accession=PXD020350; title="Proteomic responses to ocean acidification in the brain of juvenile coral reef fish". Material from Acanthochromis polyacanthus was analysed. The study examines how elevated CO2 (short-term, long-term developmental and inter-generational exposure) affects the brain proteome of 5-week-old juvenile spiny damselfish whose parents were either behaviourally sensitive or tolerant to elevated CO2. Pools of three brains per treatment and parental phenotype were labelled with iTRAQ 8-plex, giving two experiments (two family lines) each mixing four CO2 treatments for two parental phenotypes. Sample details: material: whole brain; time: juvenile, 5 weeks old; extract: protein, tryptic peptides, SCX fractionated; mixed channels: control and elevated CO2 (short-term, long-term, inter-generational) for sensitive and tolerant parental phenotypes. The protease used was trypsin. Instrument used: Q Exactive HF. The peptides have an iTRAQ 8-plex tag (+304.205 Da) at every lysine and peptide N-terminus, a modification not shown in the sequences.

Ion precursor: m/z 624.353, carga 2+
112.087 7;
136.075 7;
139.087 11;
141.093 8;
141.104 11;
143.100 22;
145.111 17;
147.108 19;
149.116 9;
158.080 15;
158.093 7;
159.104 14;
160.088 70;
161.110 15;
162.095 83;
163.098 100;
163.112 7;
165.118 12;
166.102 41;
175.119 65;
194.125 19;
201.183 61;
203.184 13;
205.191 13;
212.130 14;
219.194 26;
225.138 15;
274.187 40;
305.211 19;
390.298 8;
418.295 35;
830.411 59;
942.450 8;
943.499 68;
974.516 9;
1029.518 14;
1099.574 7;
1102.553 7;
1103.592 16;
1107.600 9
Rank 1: IGQQNEVR (probable, 90%)
Modifications: only the fixed ones | Elemental formula: C45[13C]7H90N17[15N]O17 | Bonds covered: 3 of 7 | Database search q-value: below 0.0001
Peaks accounted for: y1 (175.12); y2 (274.19); y7 (830.41); b1 (418.30); b6 (974.52); y1-NH3 (158.09); a1 (390.30); imm R-NH3 (112.09); whole tag (305.21)